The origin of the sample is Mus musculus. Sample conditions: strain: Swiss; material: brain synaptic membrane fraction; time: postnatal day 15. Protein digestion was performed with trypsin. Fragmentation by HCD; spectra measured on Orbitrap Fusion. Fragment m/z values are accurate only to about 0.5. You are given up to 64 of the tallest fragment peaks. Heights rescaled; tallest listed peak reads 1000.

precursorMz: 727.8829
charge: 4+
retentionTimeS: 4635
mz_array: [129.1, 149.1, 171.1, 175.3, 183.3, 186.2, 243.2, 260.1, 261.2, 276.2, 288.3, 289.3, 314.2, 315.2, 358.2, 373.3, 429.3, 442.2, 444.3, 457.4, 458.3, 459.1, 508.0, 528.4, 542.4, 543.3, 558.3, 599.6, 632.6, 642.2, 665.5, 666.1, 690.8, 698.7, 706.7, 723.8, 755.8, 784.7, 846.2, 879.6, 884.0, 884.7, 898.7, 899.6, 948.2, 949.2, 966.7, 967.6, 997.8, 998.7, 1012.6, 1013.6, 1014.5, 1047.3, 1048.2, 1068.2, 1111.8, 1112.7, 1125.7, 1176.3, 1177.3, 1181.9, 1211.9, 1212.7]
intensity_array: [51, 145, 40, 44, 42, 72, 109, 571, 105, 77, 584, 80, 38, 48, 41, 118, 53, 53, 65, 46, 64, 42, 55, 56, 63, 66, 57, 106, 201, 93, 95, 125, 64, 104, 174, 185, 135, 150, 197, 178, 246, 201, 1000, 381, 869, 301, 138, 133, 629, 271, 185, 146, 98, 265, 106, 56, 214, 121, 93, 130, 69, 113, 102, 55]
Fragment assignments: 175.3 = y1 +R, 288.3 = y2 +L, 528.4 = y10²⁺, 642.2 = y12²⁺ +VK, 706.7 = y13²⁺ +E, 542.4 = y15³⁺ +LV, 898.7 = y17²⁺ +GD, 599.6 = y17³⁺, 948.2 = y18²⁺ +V, 632.6 = y18³⁺, 997.8 = y19²⁺ +V, 665.5 = y19³⁺, 1047.3 = y20²⁺ +V, 698.7 = y20³⁺, 1111.8 = y21²⁺ +E, 1176.3 = y22²⁺ +E, 784.7 = y22³⁺, 1211.9 = y23²⁺ +A, 846.2 = y24³⁺ +N, 884.0 = y25³⁺ +I, 260.1 = b2 +MQ, 373.3 = b3 +I, 558.3 = b5 +NA, 457.4 = y4-NH3, 243.2 = b2-NH3, 723.8 = prec-H2O⁴⁺
Match: MQINAEEVVVGDLVEVKGGDRVPADLR
Confidence: 99%
Could also be: -
Mods: none
Formula: C124H210N36O42S
Monoisotopic mass: 2907.5124 Da
Mass error: -3.4 ppm
Matched intensity: 61%
Taxon: Mus musculus
Residues the ladder does not order: M1-Q2, G11-D12, L13-V14, V16-K17, G18-D25